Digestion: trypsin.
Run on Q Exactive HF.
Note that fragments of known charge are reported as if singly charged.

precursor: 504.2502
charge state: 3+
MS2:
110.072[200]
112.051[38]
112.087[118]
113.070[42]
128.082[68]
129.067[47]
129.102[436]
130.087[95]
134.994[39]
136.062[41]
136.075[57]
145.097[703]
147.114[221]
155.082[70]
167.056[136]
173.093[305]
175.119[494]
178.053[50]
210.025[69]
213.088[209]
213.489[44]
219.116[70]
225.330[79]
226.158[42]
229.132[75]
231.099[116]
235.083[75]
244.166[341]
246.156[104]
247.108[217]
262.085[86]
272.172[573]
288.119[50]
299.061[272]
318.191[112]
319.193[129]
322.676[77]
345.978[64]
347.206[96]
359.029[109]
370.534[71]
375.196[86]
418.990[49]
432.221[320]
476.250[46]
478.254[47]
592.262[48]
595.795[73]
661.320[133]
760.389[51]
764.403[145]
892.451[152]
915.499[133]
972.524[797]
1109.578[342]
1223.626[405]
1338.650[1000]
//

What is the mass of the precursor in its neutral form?
1509.729 Da, i.e. (m/z − 1.00728) × 3.

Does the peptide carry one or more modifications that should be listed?
No, none to report.

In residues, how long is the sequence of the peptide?
Peptide length = 14 residues.

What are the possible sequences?
TADNHGPVRSETAR
Confidence in the match: 99%
Close rivals: -

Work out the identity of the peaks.
175.119 y1+ +R
246.156 y2+ +A
347.206 y3+ +T
476.250 y4+ +E
915.499 y8+
972.524 y9+ +G
1109.578 y10+ +H
1223.626 y11+ +N
1338.650 y12+ +D
173.093 b2+ +TA
288.119 b3+ +D
229.132 y2-NH3+
478.254 y9-NH3++
661.320 y12-NH3++
155.082 b2-H2O+
145.097 a2+
213.088 int ET-H2O
231.099 int ET
110.072 immonium H
112.087 immonium R-NH3

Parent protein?
Diphosphoinositol polyphosphate phosphohydrolase DDP1 (DDP1, Q99321, Saccharomyces cerevisiae), residues 4 to 17.

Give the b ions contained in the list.
b2 and b3.

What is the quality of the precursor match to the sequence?
Theoretical m/z 504.2501; mass error +0.2 ppm.

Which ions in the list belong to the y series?
y1, y2, y3, y4, y8, y9, y10, y11 and y12.